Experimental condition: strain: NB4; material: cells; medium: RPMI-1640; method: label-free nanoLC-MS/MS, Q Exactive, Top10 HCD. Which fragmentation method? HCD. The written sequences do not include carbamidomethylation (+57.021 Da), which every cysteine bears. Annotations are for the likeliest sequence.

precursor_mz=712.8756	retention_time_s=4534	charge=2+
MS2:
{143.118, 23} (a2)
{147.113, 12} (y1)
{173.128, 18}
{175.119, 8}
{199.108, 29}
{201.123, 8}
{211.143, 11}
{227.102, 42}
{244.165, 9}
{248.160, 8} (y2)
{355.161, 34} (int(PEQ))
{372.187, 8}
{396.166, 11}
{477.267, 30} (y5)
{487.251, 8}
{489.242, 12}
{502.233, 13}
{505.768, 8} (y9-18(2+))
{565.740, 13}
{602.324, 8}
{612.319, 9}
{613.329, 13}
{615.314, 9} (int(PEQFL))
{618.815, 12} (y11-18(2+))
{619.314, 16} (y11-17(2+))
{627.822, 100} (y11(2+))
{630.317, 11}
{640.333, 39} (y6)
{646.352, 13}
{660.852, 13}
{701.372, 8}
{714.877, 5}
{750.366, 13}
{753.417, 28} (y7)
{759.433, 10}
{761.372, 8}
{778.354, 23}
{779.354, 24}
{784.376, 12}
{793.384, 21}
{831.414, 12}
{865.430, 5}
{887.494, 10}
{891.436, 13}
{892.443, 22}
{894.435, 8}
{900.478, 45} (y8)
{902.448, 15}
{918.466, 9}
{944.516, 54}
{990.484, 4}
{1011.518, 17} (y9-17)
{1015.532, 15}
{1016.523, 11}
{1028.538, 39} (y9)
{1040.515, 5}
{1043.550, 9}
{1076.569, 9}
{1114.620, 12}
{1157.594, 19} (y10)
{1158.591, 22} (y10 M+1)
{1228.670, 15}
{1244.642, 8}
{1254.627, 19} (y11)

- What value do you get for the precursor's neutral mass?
  1423.737 Da, obtained as 2 × (m/z − 1.00728).

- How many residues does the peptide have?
  A total of 13 residues.

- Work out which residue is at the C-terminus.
  Lysine (K)

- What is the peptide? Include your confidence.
  GLPEQFLYGTATK
Assignment confidence: 0.99

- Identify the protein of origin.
  DNA topoisomerase 2-beta (TOP2B, Q02880), residues 700 to 712.

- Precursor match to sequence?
  Error in ppm: +1.3 (calculated m/z 712.8746).

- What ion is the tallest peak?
  That peak, m/z 627.822, is y11(2+): the last 11 residues (PEQFLYGTATK), charge 2+.

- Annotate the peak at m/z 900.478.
  m/z 900.478 is assigned as y8, that is, the last 8 residues (FLYGTATK), charge 1+.